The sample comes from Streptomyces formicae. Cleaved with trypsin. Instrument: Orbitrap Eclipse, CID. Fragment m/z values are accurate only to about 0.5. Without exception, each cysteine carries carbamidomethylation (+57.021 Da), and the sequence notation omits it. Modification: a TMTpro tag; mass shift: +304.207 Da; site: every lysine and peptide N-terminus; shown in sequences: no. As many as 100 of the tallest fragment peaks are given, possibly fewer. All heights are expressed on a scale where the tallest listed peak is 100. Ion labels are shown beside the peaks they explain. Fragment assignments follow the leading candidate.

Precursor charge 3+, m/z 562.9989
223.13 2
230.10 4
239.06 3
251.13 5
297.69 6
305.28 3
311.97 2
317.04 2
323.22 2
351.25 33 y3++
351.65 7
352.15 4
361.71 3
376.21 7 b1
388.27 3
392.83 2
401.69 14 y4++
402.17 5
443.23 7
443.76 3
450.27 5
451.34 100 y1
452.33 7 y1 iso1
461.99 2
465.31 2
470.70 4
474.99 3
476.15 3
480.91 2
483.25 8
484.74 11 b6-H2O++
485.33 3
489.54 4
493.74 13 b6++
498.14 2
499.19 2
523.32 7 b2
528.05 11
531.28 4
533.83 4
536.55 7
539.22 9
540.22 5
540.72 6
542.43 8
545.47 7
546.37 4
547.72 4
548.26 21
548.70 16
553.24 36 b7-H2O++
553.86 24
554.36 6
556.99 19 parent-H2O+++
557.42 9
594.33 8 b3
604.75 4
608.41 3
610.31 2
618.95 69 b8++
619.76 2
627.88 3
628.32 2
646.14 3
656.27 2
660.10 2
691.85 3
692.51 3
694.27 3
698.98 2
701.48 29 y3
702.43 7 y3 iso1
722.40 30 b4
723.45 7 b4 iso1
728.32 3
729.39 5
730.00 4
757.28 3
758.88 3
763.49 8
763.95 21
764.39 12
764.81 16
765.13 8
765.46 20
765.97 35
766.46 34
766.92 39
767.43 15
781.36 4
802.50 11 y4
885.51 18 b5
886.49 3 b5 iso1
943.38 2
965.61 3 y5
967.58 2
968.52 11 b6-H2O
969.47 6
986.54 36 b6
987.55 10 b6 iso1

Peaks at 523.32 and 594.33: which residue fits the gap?
The interval measures 71.01 and matches alanine (A), residue mass 71.04.

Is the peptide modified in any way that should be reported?
No, none.

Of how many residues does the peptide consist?
Peptide length = 9 residues.

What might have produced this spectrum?
AFAQYTHLK, 99%

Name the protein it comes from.
microbial collagenase (KY5_6960, A0A291QK79), residues 303 to 311.

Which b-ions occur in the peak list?
b1, b2, b3, b4, b5, b6 and b8.

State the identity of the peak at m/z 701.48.
The peak at m/z 701.48 comes from y3, that is, the last 3 residues (HLK), charge 1+.

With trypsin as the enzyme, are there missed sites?
No missed cleavages.